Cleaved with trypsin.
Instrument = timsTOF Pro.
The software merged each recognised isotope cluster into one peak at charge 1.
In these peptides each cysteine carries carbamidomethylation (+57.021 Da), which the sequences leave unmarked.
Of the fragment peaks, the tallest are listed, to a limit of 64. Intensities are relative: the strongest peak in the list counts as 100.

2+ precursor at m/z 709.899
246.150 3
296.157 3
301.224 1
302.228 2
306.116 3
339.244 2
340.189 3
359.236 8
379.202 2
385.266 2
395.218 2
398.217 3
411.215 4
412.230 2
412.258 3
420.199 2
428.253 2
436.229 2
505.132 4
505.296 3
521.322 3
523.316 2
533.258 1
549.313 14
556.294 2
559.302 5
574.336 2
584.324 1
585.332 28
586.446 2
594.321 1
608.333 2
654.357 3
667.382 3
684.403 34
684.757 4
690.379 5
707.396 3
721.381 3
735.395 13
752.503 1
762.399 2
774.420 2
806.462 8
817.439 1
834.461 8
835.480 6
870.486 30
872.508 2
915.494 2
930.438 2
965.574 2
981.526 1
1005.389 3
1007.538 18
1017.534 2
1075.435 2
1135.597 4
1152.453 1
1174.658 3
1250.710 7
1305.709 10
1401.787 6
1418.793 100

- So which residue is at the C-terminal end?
  Arginine (R)

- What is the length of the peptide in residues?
  Residues: 12.

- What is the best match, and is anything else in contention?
  LGLQHWVPELAR
Probability correct: 99%

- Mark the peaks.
  1418.79 = precursor | 684.40 = y6 | 870.49 = y7 | 585.33 = y5 | 1007.54 = y8 | 549.31 = b5 | 735.40 = b6 | 1305.71 = y11 | 359.24 = y3 | 806.46 = a7 | 834.46 = b7 | 559.30 = y9-H2O^2 | 1135.60 = y9 | 707.40 = a6 | 521.32 = a5 | 412.26 = b4 | 667.38 = y6-NH3 | 436.23 = int. GLQH | 817.44 = b7-NH3

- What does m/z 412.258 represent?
  Ion: b4. m/z: 412.258. Corresponds to the first 4 residues (LGLQ), charge 1+.